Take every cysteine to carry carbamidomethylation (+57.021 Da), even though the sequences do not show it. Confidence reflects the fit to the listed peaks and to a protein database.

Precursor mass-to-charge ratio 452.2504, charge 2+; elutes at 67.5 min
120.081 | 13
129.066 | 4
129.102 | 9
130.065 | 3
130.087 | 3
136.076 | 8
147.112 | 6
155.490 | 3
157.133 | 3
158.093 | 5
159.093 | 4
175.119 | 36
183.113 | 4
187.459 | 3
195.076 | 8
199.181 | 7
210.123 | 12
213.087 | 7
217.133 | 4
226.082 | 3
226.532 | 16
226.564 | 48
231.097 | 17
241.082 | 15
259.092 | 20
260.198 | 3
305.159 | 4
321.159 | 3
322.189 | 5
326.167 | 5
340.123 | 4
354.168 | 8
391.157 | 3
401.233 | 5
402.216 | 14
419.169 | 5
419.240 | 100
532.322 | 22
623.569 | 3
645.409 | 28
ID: EELLPFR
Conf.: confident
Calculated monoisotopic mass: 902.4862 Da | Cleavages seen: 5 of 6 | Source protein: Dipeptide ABC transporter ATP-binding protein (CBS1_06670, A0ABX5QSE5) | Position in protein: 89-95 | Organism: Fervidobacterium changbaicum | Precursor neutral mass: 902.486 Da | Residues whose order the peaks leave open: none
Assignments: imm(F) = 120.081, y1-NH3 = 158.093, y1 = 175.119, a2 = 231.097, b2-H2O = 241.082, b2 = 259.092, y2-NH3 = 305.159, y2 = 322.189, b3-H2O = 354.168, y3-NH3 = 402.216, y3 = 419.240, y4 = 532.322, y5 = 645.409

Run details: Derived from Fervidobacterium changbaicum. Sample conditions: strain: CBS-1; genome: CP026721. Digestion enzyme: trypsin. Run on Orbitrap Exploris 480.